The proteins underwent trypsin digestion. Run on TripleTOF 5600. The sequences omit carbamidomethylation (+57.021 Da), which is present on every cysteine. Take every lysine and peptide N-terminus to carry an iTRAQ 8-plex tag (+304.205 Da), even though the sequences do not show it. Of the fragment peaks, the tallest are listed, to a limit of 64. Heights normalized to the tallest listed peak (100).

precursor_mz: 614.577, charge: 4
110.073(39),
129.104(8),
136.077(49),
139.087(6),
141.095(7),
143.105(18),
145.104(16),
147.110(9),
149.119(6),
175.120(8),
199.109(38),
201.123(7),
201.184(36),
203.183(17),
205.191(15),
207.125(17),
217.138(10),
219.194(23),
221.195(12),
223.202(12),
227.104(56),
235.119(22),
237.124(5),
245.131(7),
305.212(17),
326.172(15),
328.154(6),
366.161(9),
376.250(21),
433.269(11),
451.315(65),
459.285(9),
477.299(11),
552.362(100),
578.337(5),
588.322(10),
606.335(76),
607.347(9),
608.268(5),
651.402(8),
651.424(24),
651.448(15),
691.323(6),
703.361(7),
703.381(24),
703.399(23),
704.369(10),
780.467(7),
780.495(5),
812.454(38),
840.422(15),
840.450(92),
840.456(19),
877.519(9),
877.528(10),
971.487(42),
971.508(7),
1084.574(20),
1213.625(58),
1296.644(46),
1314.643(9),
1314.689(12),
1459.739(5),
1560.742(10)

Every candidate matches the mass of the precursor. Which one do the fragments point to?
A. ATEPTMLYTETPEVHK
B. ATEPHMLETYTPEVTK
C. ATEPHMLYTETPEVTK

B, which is ATEPHMLETYTPEVTK. Tally of matched b and y ions: 6 for A, 14 for B and 12 for C.

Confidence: 99%
Matched peaks: 110.073 is imm. H, 136.077 is imm. Y, 199.109 is internal TP, 201.123 is internal VT, 207.125 is internal PH-CO, 217.138 is internal ML-CO, 227.104 is internal EP, 235.119 is internal PH, 245.131 is internal ML, 305.212 is whole tag, 326.172 is internal PEV, 366.161 is internal PHM, 376.250 is b1, 451.315 is y1, 459.285 is b2-H2O, 477.299 is b2, 552.362 is y2, 578.337 is a3, 588.322 is b3-H2O, 606.335 is b3, 651.424 is y3, 703.399 is b4, 780.467 is y4, 812.454 is a5, 840.450 is b5, 877.528 is y5, 971.487 is b6, 1084.574 is b7, 1213.625 is b8, 1296.644 is b9-H2O, 1314.689 is b9, 1459.739 is b10-H2O, 1560.742 is b11-H2O